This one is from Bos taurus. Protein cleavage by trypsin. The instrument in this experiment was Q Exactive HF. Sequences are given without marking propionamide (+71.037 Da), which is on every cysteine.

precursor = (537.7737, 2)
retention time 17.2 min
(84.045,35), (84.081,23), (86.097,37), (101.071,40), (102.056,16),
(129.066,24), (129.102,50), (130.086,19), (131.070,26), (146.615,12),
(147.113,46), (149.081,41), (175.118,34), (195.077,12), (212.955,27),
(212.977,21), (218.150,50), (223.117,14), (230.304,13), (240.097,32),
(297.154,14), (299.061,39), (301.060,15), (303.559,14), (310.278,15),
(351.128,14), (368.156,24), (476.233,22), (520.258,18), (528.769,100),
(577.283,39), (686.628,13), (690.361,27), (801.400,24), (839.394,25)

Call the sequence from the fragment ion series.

The precursor at m/z 537.7737, charge 2+, has a neutral mass of 1073.533 Da.

y fragments, read from the C-terminus, starting with one water and one proton (19.018):
y1 147.113: +128.095 = K
y2 218.150: +71.037 = A
y4 476.233: +258.083 = perhaps E + E
y5 577.283: +101.050 = T
y6 690.361: +113.078 = L/I
MH+ minus the last y ion: 384.18 = a stretch of undetermined residues

Sequence with mass gaps: <384.18>LT<258.083>AK. Each L may be isoleucine.

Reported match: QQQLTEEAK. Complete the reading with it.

QQQ accounts for the 384.18 gap (calc. 384.176).
EE accounts for the 258.083 gap (calc. 258.085).
Peptide mass: 1073.535 Da (calculated).

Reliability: confident, 99%
Assigned peaks: 528.769 p-H2O++, 129.102 y1-H2O, 218.150 y2, 147.113 y1, 101.071 a1, 577.283 y5, 86.097 imm. L/I, 84.045 imm. E-H2O, 240.097 b2-NH3, 690.361 y6, 839.394 b7-H2O, 368.156 b3-NH3, 801.400 y7-NH3, 84.081 imm. K-NH3, 476.233 y4, 130.086 y1-NH3, 102.056 imm. E